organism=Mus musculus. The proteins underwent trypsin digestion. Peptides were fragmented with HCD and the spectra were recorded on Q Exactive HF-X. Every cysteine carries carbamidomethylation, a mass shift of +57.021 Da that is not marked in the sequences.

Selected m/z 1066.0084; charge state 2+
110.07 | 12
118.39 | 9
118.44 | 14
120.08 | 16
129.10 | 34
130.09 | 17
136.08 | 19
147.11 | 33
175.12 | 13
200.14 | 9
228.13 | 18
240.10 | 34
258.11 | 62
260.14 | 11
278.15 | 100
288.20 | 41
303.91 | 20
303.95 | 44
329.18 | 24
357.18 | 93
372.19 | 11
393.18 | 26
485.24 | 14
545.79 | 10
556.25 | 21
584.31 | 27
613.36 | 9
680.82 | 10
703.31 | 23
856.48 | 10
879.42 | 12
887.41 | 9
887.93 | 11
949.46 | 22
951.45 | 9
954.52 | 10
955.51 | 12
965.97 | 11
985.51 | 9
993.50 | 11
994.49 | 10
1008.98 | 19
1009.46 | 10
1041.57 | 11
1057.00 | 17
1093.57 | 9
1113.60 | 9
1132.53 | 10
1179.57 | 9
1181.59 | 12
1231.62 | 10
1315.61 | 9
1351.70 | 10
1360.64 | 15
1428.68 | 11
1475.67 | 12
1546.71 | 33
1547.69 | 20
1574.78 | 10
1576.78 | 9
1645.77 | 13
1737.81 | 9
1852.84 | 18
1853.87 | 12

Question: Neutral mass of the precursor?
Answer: 2130.002 Da, from (m/z − 1.00728) × 2.

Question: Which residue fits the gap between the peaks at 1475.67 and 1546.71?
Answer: The observed gap, 71.04, agrees with the residue mass of alanine (A), 71.04.

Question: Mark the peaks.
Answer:
immonium F	120.08
y1-H2O	129.10
y1-NH3	130.09
immonium Y	136.08
y1	147.11
y2-H2O	260.14
y2	278.15
internal SGVQ	372.19
y3	393.18
y4	556.25
y10^2	680.82
y5	703.31
y14^2	887.41
y17^2	1008.98
prec-H2O^2	1057.00
y8	1132.53
b12	1315.61
y10	1360.64
b13	1428.68
y11	1475.67
y12	1546.71
y13	1645.77
b16	1853.87

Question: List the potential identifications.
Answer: (+43.01)-ASGVQVADEVCRIFYDMK (confidence 0.85)